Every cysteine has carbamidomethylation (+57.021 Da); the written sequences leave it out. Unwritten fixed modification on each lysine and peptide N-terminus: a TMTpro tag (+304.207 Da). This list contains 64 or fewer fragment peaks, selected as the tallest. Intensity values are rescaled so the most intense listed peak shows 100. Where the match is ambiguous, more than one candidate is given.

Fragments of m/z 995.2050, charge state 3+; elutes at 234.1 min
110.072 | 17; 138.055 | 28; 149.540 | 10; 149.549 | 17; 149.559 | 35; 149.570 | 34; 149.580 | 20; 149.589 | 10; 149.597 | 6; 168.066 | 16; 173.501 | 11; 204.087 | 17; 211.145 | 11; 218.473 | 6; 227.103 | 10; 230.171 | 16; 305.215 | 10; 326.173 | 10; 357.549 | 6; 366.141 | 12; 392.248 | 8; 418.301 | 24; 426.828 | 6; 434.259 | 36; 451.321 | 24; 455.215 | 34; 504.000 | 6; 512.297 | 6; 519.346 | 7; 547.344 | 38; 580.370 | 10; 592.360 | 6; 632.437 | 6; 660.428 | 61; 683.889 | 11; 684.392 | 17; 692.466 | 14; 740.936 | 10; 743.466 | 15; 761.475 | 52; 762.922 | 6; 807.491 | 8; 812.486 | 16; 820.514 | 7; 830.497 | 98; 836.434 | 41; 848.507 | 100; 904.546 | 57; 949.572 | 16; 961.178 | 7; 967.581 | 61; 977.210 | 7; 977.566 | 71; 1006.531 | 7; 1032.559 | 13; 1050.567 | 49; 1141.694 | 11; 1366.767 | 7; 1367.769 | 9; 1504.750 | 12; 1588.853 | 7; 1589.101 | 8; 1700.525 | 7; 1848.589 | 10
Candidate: SVTEDLTPIEDIPEVHPDLQK
How sure: 99%
Molecular formula: C120[13C]14H217N27[15N]4O44
Theoretical neutral mass: 2982.6047 Da
Precursor mass error: -3.9 ppm
Share of listed intensity explained: 26%
Protein: ATP-dependent RNA helicase DDX51 (Ddx51, Q6P9R1)
Taxon: Mus musculus
Order not shown by the fragments: V2-T3, E4-D5, L6-T7, P8-I12, P13-H16, L19-Q20
Explained peaks: imm H = 110.072 | whole tag = 305.215 | internal DIP = 326.173 | b1 = 392.248 | y1 = 451.321 | internal PIED = 455.215 | y6-H2O²⁺ = 512.297 | b3 = 592.360 | y9²⁺ = 683.889 | y9²⁺ isotope = 684.392 | y3 = 692.466 | y4 = 807.491 | b5 = 836.434 | y5 = 904.546 | b7-H2O = 1032.559 | b7 = 1050.567 | y9 = 1366.767 | y9 isotope = 1367.769

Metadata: The sample was obtained from Mus musculus. The study tests whether the microbial metabolite imidazole propionate (ImP) drives atherosclerosis through the imidazoline-1 receptor in myeloid cells. Mouse bone marrow-derived macrophages and embryonic fibroblasts were treated in vitro with or without ImP (10 µM), with or without the receptor antagonist AGN192403, for 3 h, then analysed by proteomics and phosphoproteomics. Proteins were digested with trypsin. MS instrument: Orbitrap Fusion | fragmentation: HCD.